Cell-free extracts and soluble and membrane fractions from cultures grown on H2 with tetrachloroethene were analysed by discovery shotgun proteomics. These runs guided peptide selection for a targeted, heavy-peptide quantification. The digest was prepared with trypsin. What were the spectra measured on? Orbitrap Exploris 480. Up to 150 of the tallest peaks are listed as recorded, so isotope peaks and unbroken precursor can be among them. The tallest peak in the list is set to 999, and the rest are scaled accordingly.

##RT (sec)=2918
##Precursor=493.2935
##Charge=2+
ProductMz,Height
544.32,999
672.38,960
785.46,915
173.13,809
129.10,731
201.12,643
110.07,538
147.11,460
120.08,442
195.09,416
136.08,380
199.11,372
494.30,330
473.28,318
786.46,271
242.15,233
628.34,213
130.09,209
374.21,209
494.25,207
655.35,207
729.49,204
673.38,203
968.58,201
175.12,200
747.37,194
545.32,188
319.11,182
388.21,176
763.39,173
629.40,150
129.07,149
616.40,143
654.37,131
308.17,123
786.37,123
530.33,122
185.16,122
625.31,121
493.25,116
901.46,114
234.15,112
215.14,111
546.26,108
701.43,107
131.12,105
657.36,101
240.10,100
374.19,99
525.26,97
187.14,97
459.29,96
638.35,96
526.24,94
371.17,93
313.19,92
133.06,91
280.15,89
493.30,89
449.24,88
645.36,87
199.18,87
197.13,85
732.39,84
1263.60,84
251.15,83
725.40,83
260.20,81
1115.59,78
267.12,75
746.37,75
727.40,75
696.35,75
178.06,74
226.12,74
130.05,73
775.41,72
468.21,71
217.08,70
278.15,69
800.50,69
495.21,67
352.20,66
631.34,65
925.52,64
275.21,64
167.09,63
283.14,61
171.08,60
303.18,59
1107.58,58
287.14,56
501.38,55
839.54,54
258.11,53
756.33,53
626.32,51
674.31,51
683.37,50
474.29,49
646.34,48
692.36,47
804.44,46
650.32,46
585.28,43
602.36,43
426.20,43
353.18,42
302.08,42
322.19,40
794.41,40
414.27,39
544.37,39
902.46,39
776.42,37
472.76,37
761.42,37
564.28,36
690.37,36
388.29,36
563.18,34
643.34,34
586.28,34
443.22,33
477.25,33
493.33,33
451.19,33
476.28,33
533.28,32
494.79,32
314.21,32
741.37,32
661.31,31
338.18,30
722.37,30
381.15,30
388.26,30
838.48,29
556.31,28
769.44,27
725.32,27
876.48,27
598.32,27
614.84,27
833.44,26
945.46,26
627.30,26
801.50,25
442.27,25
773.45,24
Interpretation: TVIQAVAAGR
Chance of being right: 99%
Not ruled out: none
PTMs: none; Mass error: +0.8 ppm; Bonds covered: 7 of 9; Residues the ladder does not order: T1-V2, A8-G9
Peak assignments: 544.32 (y6), 672.38 (y7), 785.46 (y8), 173.13 (a2), 201.12 (b2), 473.28 (y5), 786.46 (y8 isotope), 242.15 (internal AVA), 374.21 (y4), 655.35 (y7-NH3), 673.38 (y7 isotope), 175.12 (y1), 545.32 (y6 isotope), 313.19 (internal IQA), 493.30 (prec++), 303.18 (y3), 474.29 (y5 isotope), 414.27 (a4), 314.21 (b3), 442.27 (b4)